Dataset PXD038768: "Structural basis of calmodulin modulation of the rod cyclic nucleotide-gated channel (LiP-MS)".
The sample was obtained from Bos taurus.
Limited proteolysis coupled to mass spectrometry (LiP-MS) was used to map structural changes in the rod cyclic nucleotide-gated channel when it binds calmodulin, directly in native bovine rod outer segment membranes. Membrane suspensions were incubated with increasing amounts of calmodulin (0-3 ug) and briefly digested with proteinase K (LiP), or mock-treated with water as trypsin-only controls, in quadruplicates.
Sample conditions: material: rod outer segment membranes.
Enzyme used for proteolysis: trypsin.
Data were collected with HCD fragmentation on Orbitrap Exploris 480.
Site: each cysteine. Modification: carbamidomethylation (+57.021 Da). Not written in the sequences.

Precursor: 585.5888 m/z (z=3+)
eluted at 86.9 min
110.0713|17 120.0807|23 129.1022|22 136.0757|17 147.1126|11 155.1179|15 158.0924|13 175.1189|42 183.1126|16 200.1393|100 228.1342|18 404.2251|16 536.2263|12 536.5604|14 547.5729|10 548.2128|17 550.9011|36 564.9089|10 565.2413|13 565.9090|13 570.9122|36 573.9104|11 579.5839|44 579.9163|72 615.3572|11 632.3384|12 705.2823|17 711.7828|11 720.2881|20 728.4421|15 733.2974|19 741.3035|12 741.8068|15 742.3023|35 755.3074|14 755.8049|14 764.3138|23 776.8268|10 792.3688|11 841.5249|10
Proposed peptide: unassigned
Observed mass: 1753.745 Da